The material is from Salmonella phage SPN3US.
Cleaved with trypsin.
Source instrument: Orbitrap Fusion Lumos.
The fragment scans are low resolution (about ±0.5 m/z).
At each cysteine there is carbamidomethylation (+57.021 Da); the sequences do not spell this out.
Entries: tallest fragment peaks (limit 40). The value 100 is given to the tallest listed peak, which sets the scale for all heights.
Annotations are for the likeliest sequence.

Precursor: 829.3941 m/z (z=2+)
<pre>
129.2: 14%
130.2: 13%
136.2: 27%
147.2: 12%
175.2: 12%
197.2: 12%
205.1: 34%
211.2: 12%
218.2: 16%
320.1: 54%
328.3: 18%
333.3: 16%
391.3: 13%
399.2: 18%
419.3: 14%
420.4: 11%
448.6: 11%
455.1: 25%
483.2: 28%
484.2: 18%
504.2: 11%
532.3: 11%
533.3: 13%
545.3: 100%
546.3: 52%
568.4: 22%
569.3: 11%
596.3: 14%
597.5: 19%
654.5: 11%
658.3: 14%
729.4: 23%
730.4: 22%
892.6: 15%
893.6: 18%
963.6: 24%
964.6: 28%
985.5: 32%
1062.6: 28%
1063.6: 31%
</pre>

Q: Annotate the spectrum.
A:
- 545.3: y5
- 320.1: b3
- 205.1: b2
- 1062.6: y10
- 483.2: b4
- 136.2: imm. Y
- 963.6: y9
- 729.4: y7
- 568.4: a5
- 333.3: y3
- 218.2: y2
- 892.6: y8
- 129.2: y1-H2O
- 596.3: b5
- 658.3: y6
- 147.2: y1

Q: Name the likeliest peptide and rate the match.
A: {"M[Oxidation]GDYIVAYALPDDAK": "99%"}